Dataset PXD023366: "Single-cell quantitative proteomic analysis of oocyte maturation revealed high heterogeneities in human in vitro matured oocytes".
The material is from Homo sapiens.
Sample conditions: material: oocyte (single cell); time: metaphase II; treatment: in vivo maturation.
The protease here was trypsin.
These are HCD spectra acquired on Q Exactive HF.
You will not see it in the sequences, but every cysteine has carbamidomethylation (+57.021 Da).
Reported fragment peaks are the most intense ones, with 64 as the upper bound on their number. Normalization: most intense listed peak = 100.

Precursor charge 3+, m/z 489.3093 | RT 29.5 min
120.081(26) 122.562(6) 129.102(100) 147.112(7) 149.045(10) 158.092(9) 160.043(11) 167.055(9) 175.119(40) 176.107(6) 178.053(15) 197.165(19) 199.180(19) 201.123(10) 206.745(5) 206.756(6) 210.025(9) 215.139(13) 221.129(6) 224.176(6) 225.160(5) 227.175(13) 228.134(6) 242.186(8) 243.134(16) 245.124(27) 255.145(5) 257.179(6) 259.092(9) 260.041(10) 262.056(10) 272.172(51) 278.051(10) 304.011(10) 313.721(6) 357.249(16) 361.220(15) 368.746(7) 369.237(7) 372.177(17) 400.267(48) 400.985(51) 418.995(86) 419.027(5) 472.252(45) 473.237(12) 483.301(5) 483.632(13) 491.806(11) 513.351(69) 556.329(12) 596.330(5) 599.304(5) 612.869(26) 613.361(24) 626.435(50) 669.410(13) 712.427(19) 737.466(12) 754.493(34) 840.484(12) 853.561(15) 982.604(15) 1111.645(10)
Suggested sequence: KLLEEVQLLKPR
Posterior probability: 99%
Other contenders: -
Mass error: +2.2 ppm | Bond coverage: 11 of 11 | Protein: NACHT, LRR and PYD domains-containing protein 5 (NLRP5, P59047) | Position in protein: 1169-1180 | Neutral mass: 1464.906 Da
Fragment assignments: y1-NH3+ = 158.092, y1+ = 175.119, internal-LL-CO = 199.180, internal-LE-CO = 215.139, b2-H2O+ = 224.176, b2-NH3+ = 225.160, internal-LL = 227.175, internal-VQ = 228.134, b2+ = 242.186, internal-LE = 243.134, y2-NH3+ = 255.145, y4++ = 257.179, internal-EE = 259.092, y2+ = 272.172, y5++ = 313.721, y6-NH3++ = 369.237, internal-LEE = 372.177, y3+ = 400.267, parent-H2O+++ = 483.301, parent-NH3+++ = 483.632, y8++ = 491.806, y4+ = 513.351, y9++ = 556.329, b5-NH3+ = 596.330, y10++ = 612.869, b5+ = 613.361, y5+ = 626.435, y11++ = 669.410, b6+ = 712.427, y6-NH3+ = 737.466, y6+ = 754.493, b7+ = 840.484, y7+ = 853.561, y8+ = 982.604, y9+ = 1111.645